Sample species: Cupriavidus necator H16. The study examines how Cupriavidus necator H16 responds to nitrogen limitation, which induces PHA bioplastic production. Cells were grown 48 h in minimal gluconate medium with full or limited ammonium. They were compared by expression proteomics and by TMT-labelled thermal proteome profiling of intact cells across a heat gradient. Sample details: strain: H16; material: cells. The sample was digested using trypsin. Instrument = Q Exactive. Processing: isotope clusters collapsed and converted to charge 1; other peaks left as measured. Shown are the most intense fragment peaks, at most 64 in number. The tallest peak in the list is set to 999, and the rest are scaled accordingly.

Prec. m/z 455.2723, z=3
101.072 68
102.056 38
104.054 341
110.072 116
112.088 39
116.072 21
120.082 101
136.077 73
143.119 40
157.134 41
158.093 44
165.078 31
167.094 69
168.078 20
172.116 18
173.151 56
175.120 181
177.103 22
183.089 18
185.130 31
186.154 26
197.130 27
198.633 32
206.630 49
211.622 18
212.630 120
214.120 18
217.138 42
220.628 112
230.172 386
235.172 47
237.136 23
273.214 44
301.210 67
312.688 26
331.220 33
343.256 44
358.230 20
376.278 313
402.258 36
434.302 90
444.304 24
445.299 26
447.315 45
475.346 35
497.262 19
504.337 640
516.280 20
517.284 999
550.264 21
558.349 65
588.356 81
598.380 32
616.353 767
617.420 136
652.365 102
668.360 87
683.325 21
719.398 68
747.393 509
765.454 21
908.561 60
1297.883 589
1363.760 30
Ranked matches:
1. [+229.1629]-ATDVMIAGK[+229.1629] (probable)
PTMs: a TMT 6/10/11-plex tag on the N-terminus and a TMT 6/10/11-plex tag on K9 | Chemical formula: C54[13C]8H108N12[15N]2O17S | Error: +0.3 ppm | Cleavages seen: 7 of 8 | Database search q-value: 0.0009 | Protein match: Adenosylhomocysteinase (ahcY, Q0KF25) | Order taken from the database: A7-G8
Marked peaks: 104.054 [immonium M] | 157.134 [internal IA-CO] | 185.130 [internal IA] | 230.172 [tag ion] | 273.214 [a1] | 301.210 [b1] | 376.278 [y1] | 402.258 [b2] | 504.337 [y3] | 517.284 [b3] | 588.356 [a4] | 616.353 [b4] | 617.420 [y4] | 719.398 [a5] | 747.393 [b5]